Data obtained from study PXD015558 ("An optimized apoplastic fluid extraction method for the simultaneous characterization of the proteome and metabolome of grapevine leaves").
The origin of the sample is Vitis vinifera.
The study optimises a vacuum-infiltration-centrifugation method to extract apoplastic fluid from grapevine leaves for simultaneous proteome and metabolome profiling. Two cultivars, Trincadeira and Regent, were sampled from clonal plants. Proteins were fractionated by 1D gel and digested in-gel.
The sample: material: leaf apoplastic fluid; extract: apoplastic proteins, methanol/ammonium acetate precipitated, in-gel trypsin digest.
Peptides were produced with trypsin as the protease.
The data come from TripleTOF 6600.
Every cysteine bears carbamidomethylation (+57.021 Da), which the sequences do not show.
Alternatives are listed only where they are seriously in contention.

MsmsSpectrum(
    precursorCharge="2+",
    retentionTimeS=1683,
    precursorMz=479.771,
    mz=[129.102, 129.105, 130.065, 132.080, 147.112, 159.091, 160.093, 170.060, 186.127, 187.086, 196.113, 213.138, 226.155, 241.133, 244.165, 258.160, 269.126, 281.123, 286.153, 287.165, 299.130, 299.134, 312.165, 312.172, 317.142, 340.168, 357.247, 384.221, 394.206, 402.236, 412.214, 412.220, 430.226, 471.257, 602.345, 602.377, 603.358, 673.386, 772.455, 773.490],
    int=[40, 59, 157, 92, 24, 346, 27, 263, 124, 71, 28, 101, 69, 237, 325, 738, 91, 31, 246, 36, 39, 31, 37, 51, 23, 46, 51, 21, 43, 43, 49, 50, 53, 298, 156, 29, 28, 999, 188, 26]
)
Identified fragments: y1 +K 147.11 | y2 +P 244.17 | y3 +L 357.25 | y6 +GST 602.35 | y7 +A 673.39 | y8 +V 772.46 | b2 +WV 286.15 | y1-H2O 129.10 | y2-H2O 226.16 | a2 258.16 | parent-NH3²⁺ 471.26 | int. AGST 317.14 | imm W 159.09 | imm W M+1 160.09 | y6 M+1 603.36
Best match: WVAGSTLPK
Chance of being right: 99%
Alternative assignments: none in contention
PTMs: none
Formula: C45H71N11O12
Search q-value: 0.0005
Order not shown by the fragments: G4-T6